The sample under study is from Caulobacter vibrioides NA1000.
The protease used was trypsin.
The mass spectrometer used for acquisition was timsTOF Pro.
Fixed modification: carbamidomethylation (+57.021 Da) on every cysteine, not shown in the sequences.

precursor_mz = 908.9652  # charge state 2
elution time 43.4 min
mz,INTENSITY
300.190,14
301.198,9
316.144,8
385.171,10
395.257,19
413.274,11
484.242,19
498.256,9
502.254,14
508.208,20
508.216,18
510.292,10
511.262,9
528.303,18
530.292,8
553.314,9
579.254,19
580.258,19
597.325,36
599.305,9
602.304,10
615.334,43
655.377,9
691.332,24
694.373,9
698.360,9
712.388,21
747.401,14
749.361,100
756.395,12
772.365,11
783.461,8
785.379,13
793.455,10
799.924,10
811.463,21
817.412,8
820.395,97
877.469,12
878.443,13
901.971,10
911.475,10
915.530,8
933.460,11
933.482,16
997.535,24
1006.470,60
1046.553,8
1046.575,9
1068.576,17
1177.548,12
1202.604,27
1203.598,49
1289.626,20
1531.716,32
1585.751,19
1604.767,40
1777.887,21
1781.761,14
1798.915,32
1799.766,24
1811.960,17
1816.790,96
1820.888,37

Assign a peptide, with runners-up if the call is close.
VISLDSPVWAGLAM[+15.9949]EGR
Chance of being right: 99%
Not ruled out: n/a

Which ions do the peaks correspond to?
b3 = 300.190, b4 = 413.274, y4 = 508.216, b5-18 = 510.292, int. PVWAG = 511.262, b5 = 528.303, y5 = 579.254, b6-18 = 597.325, b6 = 615.334, b7-18 = 694.373, b7 = 712.388, y7 = 749.361, y8-64 = 756.395, a8 = 783.461, b8-18 = 793.455, b8 = 811.463, y8 = 820.395, b9 = 997.535, y9 = 1006.470, b10 = 1068.576, y11 = 1202.604, y12 = 1289.626, y15 = 1604.767